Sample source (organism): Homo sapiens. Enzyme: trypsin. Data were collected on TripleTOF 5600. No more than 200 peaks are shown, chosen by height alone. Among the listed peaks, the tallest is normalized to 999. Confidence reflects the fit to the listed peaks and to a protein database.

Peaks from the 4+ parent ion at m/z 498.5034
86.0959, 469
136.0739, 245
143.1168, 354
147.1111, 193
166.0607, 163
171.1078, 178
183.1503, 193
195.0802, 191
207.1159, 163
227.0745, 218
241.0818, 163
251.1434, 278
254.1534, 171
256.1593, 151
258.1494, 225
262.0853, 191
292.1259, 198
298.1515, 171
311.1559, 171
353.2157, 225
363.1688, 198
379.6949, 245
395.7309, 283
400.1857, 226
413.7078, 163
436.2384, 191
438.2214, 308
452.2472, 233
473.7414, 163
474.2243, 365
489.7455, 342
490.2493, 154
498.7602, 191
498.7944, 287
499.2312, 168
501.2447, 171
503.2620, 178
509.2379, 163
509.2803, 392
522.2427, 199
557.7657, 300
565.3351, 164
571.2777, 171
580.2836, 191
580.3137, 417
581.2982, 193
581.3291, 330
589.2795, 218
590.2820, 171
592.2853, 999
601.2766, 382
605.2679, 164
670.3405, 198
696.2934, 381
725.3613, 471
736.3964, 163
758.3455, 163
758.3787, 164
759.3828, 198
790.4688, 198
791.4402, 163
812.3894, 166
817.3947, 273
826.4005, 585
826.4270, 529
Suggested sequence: IHGSGHVEEPASPLAAYQK
Estimated confidence: 0.90
Not ruled out: none close
Formula: C88H135N25O28
Error: -3.2 ppm
Intensity explained: 33%
Bond coverage: 8 of 18
Protein match: Ankyrin-3 (ANK3, Q12955)
Precursor neutral mass: 1989.984 Da
Order not fixed by the main ion series: I1-H6, V7-E8, E9-P10, P13-L14, A16-Q18
Ion assignments: 592.2853 b12-H2O++ | 86.0959 imm L/I | 580.3137 y5 | 509.2803 y4 | 601.2766 b12++ | 557.7657 b11++ | 395.7309 y7++ | 817.3947 b8 | 136.0739 imm Y | 258.1494 y2-NH3 | 353.2157 int. PLAA | 589.2795 b6 | 522.2427 b10++ | 670.3405 b7-H2O | 147.1111 y1 | 590.2820 b6 M+1 | 571.2777 b6-H2O